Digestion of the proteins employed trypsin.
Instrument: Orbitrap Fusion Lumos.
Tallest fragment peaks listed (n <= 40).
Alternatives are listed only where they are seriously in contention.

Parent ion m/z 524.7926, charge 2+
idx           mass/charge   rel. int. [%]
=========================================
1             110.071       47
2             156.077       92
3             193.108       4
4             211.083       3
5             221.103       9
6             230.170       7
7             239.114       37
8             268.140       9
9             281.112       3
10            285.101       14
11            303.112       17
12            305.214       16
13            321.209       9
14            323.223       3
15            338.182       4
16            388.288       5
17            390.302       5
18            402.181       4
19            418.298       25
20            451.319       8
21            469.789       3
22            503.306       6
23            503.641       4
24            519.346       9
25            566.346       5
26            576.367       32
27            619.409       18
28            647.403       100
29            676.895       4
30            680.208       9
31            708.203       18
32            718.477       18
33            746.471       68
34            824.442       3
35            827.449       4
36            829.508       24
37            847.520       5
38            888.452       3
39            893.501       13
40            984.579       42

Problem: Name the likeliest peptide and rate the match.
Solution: (tmtpro)-LTGAVM(ox)H
Posterior probability: 99%
Next best: none in contention

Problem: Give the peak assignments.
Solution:
m/z 647.403: b4
m/z 156.077: y1
m/z 746.471: b5
m/z 110.071: imm. H
m/z 239.114: y2-CH4SO
m/z 576.367: b3
m/z 418.298: b1
m/z 829.508: b6-CH4SO
m/z 718.477: a5
m/z 619.409: a4
m/z 303.112: y2
m/z 305.214: intact tag
m/z 285.101: y2-H2O
m/z 893.501: b6
m/z 519.346: b2
m/z 390.302: a1
m/z 338.182: y3-CH4SO
m/z 402.181: y3

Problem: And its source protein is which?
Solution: Myosin-2 (Myh2, G3UW82), residues 355 to 361; the same sequence is also encoded elsewhere (other genes: 5).

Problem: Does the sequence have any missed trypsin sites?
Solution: Count: 0.